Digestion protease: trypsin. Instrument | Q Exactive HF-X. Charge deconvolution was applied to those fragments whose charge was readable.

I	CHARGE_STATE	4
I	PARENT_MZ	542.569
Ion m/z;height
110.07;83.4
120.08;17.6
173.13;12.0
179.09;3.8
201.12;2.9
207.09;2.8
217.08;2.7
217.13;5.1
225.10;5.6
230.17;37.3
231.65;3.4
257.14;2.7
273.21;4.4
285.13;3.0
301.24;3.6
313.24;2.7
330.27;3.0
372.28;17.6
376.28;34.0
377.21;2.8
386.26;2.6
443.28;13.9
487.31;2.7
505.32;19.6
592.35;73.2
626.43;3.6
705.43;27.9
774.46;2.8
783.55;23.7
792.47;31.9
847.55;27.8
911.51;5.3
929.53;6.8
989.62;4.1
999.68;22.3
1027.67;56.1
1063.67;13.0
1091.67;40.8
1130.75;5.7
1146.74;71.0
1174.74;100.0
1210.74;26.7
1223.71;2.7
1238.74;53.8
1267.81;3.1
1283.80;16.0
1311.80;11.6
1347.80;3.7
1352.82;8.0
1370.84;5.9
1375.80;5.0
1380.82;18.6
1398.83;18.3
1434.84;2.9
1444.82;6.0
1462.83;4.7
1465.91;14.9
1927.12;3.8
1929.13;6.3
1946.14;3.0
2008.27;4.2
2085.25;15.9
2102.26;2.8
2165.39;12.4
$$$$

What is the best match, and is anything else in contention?
(tmt)-M(ox)IK(tmt)PFFHSLSEK(tmt)
How sure: 99%

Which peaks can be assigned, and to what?
  1174.74 b6-CH4SO+
  110.07 immonium H
  592.35 y3+
  1027.67 b5-CH4SO+
  1238.74 b6+
  1091.67 b5+
  230.17 intact tag
  376.28 y1+
  792.47 y5+
  705.43 y4+
  847.55 b3+
  1210.74 a6+
  783.55 b3-CH4SO+
  505.32 y2+
  1398.83 b8-CH4SO+
  120.08 immonium F
  1063.67 a5+
  173.13 int SL-CO
  1311.80 b7-CH4SO+
  929.53 y6+
  1444.82 b8-H2O+
  225.10 int HS
  911.51 y6-H2O+
  1375.80 b7+
  1462.83 b8+
  1347.80 a7+
  285.13 int FH
  201.12 int SL
  1434.84 a8+
  774.46 y5-H2O+
  207.09 int HS-H2O
  377.21 b1+
  217.08 int SE
  257.14 int FH-CO
  487.31 y2-H2O+

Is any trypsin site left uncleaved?
No site was missed.

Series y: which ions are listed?
y1, y2, y3, y4, y5 and y6.

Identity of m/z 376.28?
Ion: y1+. m/z: 376.28. Corresponds to the last residue (K), charge 1+.